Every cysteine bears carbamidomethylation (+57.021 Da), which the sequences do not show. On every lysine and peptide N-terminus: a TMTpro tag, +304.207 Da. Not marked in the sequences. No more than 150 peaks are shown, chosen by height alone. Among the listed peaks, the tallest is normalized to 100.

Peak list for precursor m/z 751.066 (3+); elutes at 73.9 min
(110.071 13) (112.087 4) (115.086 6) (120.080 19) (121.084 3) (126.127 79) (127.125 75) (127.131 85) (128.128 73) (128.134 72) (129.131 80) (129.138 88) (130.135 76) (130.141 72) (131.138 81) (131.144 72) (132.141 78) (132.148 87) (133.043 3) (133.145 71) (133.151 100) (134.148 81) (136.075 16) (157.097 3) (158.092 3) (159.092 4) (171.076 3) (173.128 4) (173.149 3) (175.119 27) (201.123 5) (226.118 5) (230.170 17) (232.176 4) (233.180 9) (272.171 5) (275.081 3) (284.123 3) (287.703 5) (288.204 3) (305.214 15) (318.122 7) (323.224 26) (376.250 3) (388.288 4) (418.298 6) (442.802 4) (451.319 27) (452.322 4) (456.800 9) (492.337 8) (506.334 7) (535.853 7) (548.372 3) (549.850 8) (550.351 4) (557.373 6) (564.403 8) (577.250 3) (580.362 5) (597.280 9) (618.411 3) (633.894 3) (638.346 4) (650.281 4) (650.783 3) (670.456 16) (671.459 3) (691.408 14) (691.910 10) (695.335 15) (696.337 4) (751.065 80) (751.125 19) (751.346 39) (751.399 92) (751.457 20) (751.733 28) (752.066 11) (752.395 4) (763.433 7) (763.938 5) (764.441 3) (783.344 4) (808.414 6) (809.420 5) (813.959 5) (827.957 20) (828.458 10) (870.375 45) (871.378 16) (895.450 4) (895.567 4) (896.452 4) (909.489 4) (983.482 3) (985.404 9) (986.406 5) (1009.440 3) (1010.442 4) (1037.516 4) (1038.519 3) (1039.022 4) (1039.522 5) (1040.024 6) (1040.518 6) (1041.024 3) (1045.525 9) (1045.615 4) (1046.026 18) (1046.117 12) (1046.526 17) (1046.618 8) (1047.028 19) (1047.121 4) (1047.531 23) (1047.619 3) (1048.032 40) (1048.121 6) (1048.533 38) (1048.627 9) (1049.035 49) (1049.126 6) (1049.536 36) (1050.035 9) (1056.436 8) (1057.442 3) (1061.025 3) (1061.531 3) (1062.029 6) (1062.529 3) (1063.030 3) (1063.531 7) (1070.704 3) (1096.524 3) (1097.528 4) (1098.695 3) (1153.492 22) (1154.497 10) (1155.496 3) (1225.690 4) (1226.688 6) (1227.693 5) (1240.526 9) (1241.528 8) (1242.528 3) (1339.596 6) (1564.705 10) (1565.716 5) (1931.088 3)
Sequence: LRLPQVSPADSGEYVCR
Confidence: 99%
Mods: only the fixed ones; Chemical formula: C91[13C]7H160N26[15N]2O30S; Calculated mass: 2250.1751 Da; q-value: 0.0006; From protein: Basement membrane-specific heparan sulfate proteoglycan core protein (HSPG2, P98160); Protein positions: 2102-2118; Order not fixed by the main ion series: P4-Q5, V15-C16
Peak assignments: 175.12 (y1+); 597.28 (y4+); 783.34 (y6+); 870.38 (y7+); 985.40 (y8+); 1056.44 (y9+); 1153.49 (y10+); 577.25 (y10++); 1240.53 (y11+); 1339.60 (y12+); 1564.71 (y14+); 418.30 (b1+); 287.70 (b2++); 456.80 (b5++); 506.33 (b6++); 1098.70 (b7+); 549.85 (b7++); 633.89 (b9++); 691.41 (b10++); 763.43 (b12++); 827.96 (b13++); 909.49 (b14++); 158.09 (y1-NH3+); 318.12 (y2-NH3+); 557.37 (b2-NH3+); 670.46 (b3-NH3+); 895.57 (b5-NH3+); 1070.70 (a7+); 751.07 (precursor+++); 226.12 (PQ internal); 284.12 (PAD internal); 112.09 (immonium R-NH3); 133.04 (immonium C(cam)); 136.08 (immonium Y); 305.21 (cleaved tag); 126.13 (reporter ion); 127.13 (reporter ion); 127.13 (reporter ion); 128.13 (reporter ion); 128.13 (reporter ion); 129.13 (reporter ion); 129.14 (reporter ion); 130.14 (reporter ion); 130.14 (reporter ion); 131.14 (reporter ion); 131.14 (reporter ion); 132.14 (reporter ion); 132.15 (reporter ion); 133.15 (reporter ion); 133.15 (reporter ion); 134.15 (reporter ion); 288.20 (b2++ isotope); 550.35 (b7++ isotope); 671.46 (b3-NH3+ isotope); 691.91 (b10++ isotope); 751.40 (precursor+++ isotope); 751.73 (precursor+++ 2nd isotope); 752.07 (precursor+++ 3rd isotope); 763.94 (b12++ isotope); 764.44 (b12++ 2nd isotope); 828.46 (b13++ isotope); 871.38 (y7+ isotope); 986.41 (y8+ isotope); 1057.44 (y9+ isotope); 1154.50 (y10+ isotope); 1155.50 (y10+ 2nd isotope); 1241.53 (y11+ isotope); 1242.53 (y11+ 2nd isotope); 1565.72 (y14+ isotope)

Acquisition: Organism: Homo sapiens. Peptides were generated by digestion with trypsin. Measured on Orbitrap Exploris 480 (HCD).